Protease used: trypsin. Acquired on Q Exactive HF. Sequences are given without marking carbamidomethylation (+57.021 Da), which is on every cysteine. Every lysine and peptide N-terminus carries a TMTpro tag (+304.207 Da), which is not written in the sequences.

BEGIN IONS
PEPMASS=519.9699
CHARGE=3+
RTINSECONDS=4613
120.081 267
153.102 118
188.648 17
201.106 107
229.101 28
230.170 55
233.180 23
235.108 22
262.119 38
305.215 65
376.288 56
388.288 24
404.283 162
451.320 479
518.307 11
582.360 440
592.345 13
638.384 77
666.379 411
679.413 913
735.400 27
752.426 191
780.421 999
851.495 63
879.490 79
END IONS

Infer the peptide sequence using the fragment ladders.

The precursor m/z of 519.9699 at charge 3+ translates to a neutral mass of 1556.888 Da.

y-ion series, C-terminus onward, starting at 19.018 (water plus a proton):
y1 451.320: +432.302 = K(+304.21)
y2 582.360: +131.040 = M
y3 679.413: +97.053 = P
Last y -> MH+ (whole peptide): 878.48 = an unread stretch

b series, reading in from the N-terminus, initial value a proton (1.007):
b1 404.283: +403.276 = V with the terminal +304.21
b3 666.379: +262.096 = possibly D + F, or M + M (order not shown)
b4 780.421: +114.042 = N
b5 879.490: +99.069 = V
MH+ - H2O - last b ion: 660.39 = an unread stretch

What the steps support is V<gap 262.096>NVPMK; they leave the rest open.

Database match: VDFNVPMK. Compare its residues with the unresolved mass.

262.096 = DF (calculated 262.095)
Peptide mass: 1556.888 Da (calculated).

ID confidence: confident
Matched peaks: y(1) at 451.320, y(2) at 582.360, y(3) at 679.413, b(1) at 404.283, b(3) at 666.379, b(4) at 780.421, b(5) at 879.490, a(1) at 376.288, a(3) at 638.384, a(4) at 752.426, a(5) at 851.495, internal-PM-CO at 201.106, internal-PM at 229.101, internal-FN at 262.119, Imm-F at 120.081, tag ion at 305.215